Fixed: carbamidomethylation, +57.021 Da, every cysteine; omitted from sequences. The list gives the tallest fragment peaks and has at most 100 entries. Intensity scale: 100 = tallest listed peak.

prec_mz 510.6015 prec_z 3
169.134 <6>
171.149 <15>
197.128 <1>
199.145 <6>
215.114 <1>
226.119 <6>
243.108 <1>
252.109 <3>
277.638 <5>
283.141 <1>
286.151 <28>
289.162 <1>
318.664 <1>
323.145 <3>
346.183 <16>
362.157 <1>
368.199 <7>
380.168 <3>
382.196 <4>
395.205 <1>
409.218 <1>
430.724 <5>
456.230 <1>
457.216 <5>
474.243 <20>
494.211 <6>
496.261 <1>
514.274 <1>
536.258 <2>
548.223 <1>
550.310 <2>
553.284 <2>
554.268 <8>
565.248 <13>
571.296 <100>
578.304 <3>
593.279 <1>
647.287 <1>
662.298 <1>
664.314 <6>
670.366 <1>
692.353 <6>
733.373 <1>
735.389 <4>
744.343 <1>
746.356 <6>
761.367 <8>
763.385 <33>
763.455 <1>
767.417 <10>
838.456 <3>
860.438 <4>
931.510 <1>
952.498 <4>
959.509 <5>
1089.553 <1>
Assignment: VVNQHNAPVPQGGRG
Confidence: 99%
PTMs: none
Molecular formula: C64H104N24O20
Precursor mass error: -2.1 ppm
Bonds covered: 10 of 14
Protein match: Protein transport protein Sec23B (Sec23b, Q9D662)
Observed mass: 1528.783 Da
Assigned peaks: 571.296: y6, 763.385: b7, 286.151: y6++, 474.243: y5, 346.183: y4, 171.149: a2, 767.417: y8, 554.268: y6-NH3, 226.119: internal PQ, 494.211: internal NQHN, 169.134: internal PV-CO, 199.145: b2, 692.353: b6, 746.356: b7-NH3, 457.216: y5-NH3, 430.724: b8++, 959.509: b9, 277.638: y6-NH3++, 382.196: b7++, 860.438: b8, 952.498: y10, 735.389: a7, 838.456: y9, 252.109: internal HN, 323.145: internal HNA, 578.304: b5, 380.168: internal NQH, 550.310: a5, 215.114: y2-NH3, 670.366: y7, 289.162: y3, 931.510: a9, 496.261: internal PQGGR, 283.141: internal NAP, 1089.553: y11, 243.108: internal NQ, 197.128: internal PV

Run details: Prep note: protease digestion skipped. Source instrument: Q Exactive.